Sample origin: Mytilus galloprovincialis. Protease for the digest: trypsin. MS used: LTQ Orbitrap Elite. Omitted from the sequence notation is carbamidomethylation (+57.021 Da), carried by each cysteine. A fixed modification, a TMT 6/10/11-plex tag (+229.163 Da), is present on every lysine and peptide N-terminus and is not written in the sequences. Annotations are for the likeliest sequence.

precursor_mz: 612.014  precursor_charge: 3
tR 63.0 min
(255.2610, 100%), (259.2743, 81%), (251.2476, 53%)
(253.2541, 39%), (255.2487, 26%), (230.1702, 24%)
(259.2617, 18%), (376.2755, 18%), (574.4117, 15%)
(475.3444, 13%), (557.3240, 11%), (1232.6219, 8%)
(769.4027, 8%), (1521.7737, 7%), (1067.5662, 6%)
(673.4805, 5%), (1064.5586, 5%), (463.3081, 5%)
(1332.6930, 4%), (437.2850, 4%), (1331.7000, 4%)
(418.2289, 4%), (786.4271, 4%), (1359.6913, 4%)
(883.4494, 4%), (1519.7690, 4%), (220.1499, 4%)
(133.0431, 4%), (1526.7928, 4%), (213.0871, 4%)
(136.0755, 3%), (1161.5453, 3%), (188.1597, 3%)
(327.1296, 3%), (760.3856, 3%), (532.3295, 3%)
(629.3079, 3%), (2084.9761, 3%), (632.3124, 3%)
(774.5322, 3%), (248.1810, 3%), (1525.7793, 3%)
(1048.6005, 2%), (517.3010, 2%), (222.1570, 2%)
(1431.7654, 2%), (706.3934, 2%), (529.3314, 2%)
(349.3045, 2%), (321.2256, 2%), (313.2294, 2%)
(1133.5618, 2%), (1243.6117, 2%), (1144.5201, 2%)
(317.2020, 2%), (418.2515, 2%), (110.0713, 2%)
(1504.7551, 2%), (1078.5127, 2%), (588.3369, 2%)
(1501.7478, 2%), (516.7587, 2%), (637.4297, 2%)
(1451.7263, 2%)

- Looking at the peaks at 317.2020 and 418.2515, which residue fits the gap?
  The gap is 101.0495, which matches threonine (T), residue mass 101.0477.

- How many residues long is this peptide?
  12 residues in total.

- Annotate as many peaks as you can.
  y1 = 376.2755, y2 = 475.3444, y3 = 574.4117, y4 = 673.4805, y5 = 774.5322, y7 = 1048.6005, b1 = 317.2020, b2 = 418.2515, b5 = 786.4271, b8 = 1161.5453, b10 = 1359.6913, b3-17 = 557.3240, b5-17 = 769.4027, b6-17 = 883.4494, b8-17 = 1144.5201, a8 = 1133.5618, a10 = 1331.7000, immonium C(cam) = 133.0431, intact tag = 230.1702, a10+i = 1332.6930

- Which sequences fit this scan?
  STRPDNCTVVVK (99%)

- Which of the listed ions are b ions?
  b1, b2, b5, b8 and b10.

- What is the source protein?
  RRM domain-containing protein (MGAL_10B088761, A0A8B6H7K9), residues 498 to 509.

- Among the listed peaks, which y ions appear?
  y1, y2, y3, y4, y5 and y7.